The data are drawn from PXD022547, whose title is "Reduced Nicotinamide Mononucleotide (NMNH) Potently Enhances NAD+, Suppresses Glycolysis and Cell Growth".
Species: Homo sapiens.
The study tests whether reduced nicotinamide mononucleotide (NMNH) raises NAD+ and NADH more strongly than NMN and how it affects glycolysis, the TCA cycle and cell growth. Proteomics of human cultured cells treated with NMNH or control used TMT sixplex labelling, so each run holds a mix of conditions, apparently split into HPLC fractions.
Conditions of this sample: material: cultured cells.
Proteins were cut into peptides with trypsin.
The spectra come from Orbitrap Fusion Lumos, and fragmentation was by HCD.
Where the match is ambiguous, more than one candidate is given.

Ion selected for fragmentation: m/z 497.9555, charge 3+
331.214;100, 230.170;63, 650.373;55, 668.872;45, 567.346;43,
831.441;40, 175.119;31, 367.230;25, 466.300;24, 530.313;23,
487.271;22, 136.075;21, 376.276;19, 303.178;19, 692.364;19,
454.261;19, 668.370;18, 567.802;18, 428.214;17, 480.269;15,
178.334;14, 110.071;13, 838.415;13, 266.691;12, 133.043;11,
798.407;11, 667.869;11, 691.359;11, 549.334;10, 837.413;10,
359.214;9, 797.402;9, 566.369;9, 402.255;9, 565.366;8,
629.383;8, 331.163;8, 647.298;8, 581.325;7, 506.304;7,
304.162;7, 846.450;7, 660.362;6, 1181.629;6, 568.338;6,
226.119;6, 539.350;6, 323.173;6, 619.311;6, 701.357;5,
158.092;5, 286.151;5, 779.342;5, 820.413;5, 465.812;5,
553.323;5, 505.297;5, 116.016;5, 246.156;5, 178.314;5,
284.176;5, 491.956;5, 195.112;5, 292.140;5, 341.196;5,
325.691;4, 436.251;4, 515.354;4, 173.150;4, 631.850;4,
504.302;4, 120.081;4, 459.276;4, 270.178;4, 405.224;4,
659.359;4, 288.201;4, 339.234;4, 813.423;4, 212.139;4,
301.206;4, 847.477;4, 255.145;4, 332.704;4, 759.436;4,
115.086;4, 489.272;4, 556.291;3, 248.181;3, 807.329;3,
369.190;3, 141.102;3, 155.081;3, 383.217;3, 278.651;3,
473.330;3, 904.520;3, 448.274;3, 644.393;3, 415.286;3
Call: [+229.1629]-TAQVSDERK[+229.1629]
Estimated probability: 0.99
Theoretical neutral mass: 1490.8459 Da
Cleavages seen: 7 of 8
Protein match: Replication factor C subunit 1 (RFC1, P35251)
Position in protein: 272-280
Observed mass: 1490.845 Da
Annotated peaks: 230.170 is whole tag | 266.691 is y2²⁺ | 331.214 is b1 | 376.276 is y1 | 402.255 is b2 | 491.956 is parent-H2O³⁺ | 515.354 is y2-NH3 | 530.313 is b3 | 581.325 is y8²⁺ | 629.383 is b4 | 644.393 is y3-NH3 | 813.423 is b6-H2O | 831.441 is b6 | 846.450 is y5-NH3